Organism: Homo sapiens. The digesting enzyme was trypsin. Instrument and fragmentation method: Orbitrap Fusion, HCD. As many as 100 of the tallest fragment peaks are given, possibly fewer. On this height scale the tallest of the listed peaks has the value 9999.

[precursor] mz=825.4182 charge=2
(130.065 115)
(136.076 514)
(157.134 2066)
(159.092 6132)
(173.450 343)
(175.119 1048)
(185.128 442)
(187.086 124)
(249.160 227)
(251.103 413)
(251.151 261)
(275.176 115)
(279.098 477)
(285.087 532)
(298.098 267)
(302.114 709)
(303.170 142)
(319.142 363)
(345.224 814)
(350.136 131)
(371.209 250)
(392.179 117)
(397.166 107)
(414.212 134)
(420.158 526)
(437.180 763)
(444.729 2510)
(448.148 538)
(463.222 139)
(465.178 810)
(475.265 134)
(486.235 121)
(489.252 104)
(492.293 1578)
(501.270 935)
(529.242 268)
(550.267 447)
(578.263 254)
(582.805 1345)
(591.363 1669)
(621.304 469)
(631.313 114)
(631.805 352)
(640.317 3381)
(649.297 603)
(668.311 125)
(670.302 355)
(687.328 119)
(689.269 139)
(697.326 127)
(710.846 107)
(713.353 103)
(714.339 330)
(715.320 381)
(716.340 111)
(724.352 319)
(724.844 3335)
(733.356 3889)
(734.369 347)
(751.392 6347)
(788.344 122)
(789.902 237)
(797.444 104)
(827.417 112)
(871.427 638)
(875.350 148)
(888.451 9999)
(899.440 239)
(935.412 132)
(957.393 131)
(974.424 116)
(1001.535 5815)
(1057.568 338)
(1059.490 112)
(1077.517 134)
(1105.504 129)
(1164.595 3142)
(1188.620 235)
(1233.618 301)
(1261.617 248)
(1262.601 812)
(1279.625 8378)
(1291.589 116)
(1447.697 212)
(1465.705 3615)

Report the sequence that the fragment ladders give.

A neutral mass of 1648.822 Da follows from the precursor at m/z 825.4182 with charge 2+.

y ladder (C-terminus first), start = water + proton (19.018):
y1 175.119: +156.101 = R
y3 345.224: +170.105 = possibly A + V, or G + L/I (order not shown)
y4 492.293: +147.069 = F
y5 591.363: +99.070 = V
y6 751.392: +160.029 = C(+57.02)
y7 888.451: +137.059 = H
y8 1001.535: +113.084 = L/I
y9 1164.595: +163.060 = Y
y10 1279.625: +115.030 = a gap consistent with D
y11 1465.705: +186.080 = W
How far from the last y ion to MH+? 184.12 = possibly A + L/I (order not shown)

Here is the b series, read from the N-terminus and starting from a proton (1.007):
b2 185.128: +184.121 = possibly A + L/I (order not shown)
b3 371.209: +186.081 = W
b4 486.235: +115.026 = a gap consistent with D
b5 649.297: +163.062 = Y
b7 899.440: +250.143 = possibly H + L/I (order not shown)

That gives [184.121]W[115.026]YLHC(+57.02)VF[170.105]R; these steps do not settle the rest. Each L may be isoleucine.

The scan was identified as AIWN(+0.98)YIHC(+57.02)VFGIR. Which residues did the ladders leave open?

AI weighs 184.121, for the gap of 184.121.
N(+0.98) weighs 115.027, for the gap of 115.026.
GI weighs 170.106, for the gap of 170.105.
The whole peptide comes to 1648.818 Da, against 1648.822 measured.

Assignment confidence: confident, 99%
Peaks accounted for: [(175.119, "y1"), (345.224, "y3"), (492.293, "y4"), (591.363, "y5"), (751.392, "y6"), (888.451, "y7"), (444.729, "y7^2+"), (1001.535, "y8"), (501.270, "y8^2+"), (1164.595, "y9"), (582.805, "y9^2+"), (1279.625, "y10"), (640.317, "y10^2+"), (1465.705, "y11"), (733.356, "y11^2+"), (789.902, "y12^2+"), (185.128, "b2"), (371.209, "b3"), (486.235, "b4"), (649.297, "b5"), (899.440, "b7"), (475.265, "y4-NH3"), (734.369, "y6-NH3"), (871.427, "y7-NH3"), (1262.601, "y10-NH3"), (631.805, "y10-NH3^2+"), (724.844, "y11-NH3^2+"), (157.134, "a2"), (621.304, "a5"), (251.103, "int(N(+0.98)Y-CO)"), (251.151, "int(IH)"), (279.098, "int(N(+0.98)Y)"), (298.098, "int(HC(+57.02))"), (302.114, "int(WN(+0.98))"), (392.179, "int(N(+0.98)YI)"), (397.166, "int(HC(+57.02)V)"), (414.212, "int(YIH)"), (465.178, "int(WN(+0.98)Y)"), (529.242, "int(N(+0.98)YIH)"), (578.263, "int(IWN(+0.98)Y)"), (136.076, "imm. Y"), (159.092, "imm. W")]